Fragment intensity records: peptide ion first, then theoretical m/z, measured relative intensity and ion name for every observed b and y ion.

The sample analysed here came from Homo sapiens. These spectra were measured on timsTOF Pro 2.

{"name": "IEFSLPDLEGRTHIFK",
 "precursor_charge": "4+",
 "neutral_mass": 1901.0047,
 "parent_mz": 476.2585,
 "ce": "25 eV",
 "MZ": [243.134, 294.181, 390.202, 407.265, 477.234, 494.272, 550.814, 590.318, 608.328, 656.854, 713.396, 756.912, 858.494, 878.457, 987.537, 1215.648, 1312.701],
 "rel": [51, 59, 19, 26, 51, 51, 53, 37, 56, 100, 44, 28, 13, 25, 8, 28, 4],
 "annotation": ["b2", "y2", "b3", "y3", "b4", "y8^2", "y9^2", "b5", "y10^2", "y11^2", "y12^2", "y13^2", "y7", "b15^2", "y8", "y10", "y11"]}

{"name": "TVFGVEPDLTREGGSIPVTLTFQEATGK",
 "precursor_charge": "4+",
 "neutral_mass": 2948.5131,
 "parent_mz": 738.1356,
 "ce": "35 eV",
 "MZ": [204.134, 305.182, 348.192, 376.219, 405.213, 497.764, 504.282, 505.262, 597.822, 633.320, 633.324, 646.348, 729.865, 730.377, 773.381, 780.389, 803.428, 829.923, 867.949, 878.449, 881.436, 927.983, 958.488, 978.507, 994.520, 996.523, 1053.066, 1095.568, 1110.579, 1159.105, 1159.107, 1194.636, 1215.637, 1223.627, 1291.689, 1344.679, 1458.722],
 "rel": [65, 82, 58, 22, 45, 51, 44, 47, 56, 63, 26, 79, 47, 55, 44, 69, 31, 45, 48, 28, 100, 48, 32, 61, 52, 57, 31, 64, 32, 83, 37, 19, 29, 27, 50, 43, 34],
 "annotation": ["y2", "y3", "b3", "y4", "b4", "y9^2", "b5", "y5", "y11^2", "y6", "b6", "y12^2", "b14^2", "b7", "b15^2", "y7", "y16^2", "b16^2", "y17^2", "b17^2", "y8", "b18^2", "b9", "b19^2", "y9", "y19^2", "y20^2", "y10", "y21^2", "y22^2", "b22^2", "y11", "b11", "y23^2", "y12", "b12", "b14"]}

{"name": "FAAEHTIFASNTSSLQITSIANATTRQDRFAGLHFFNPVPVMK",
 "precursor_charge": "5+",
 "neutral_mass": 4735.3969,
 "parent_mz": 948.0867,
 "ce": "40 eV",
 "MZ": [419.193, 466.257, 474.274, 494.748, 539.791, 645.809, 657.299, 670.396, 689.325, 770.383, 784.439, 853.413, 917.452, 931.507, 988.489, 1075.521, 1189.564, 1290.611],
 "rel": [38, 56, 45, 37, 100, 57, 69, 57, 51, 82, 67, 52, 14, 45, 41, 56, 36, 12],
 "annotation": ["b4", "y8^2", "y4", "b9^2", "y9^2", "b12^2", "b6", "y6", "b13^2", "b7", "y7", "b16^2", "b8", "y8", "b9", "b10", "b11", "b12"]}

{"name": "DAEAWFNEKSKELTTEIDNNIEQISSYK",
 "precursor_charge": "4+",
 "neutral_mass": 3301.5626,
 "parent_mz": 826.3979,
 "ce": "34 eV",
 "MZ": [316.114, 363.195, 387.151, 397.208, 427.716, 484.240, 484.258, 541.280, 573.230, 597.324, 598.301, 655.815, 712.357, 718.328, 720.299, 725.383, 776.878, 825.394, 854.425, 875.918, 940.439, 963.384, 967.509, 996.981, 1054.495, 1081.552, 1111.516, 1168.537, 1170.600, 1178.511, 1195.595, 1225.079, 1306.606, 1310.622, 1353.630, 1365.677],
 "rel": [46, 35, 42, 20, 42, 100, 35, 31, 38, 43, 17, 50, 29, 39, 24, 45, 34, 7, 78, 32, 30, 35, 30, 33, 39, 27, 18, 53, 39, 34, 15, 31, 22, 17, 23, 23],
 "annotation": ["b3", "y6^2", "b4", "y3", "y7^2", "y4", "y8^2", "y9^2", "b5", "y5", "y10^2", "y11^2", "y12^2", "b12^2", "b6", "y6", "y13^2", "b14^2", "y7", "b15^2", "b16^2", "b8", "y8", "b17^2", "b18^2", "y9", "b19^2", "b20^2", "y20^2", "b10", "y10", "b21^2", "b11", "y11", "b23^2", "y23^2"]}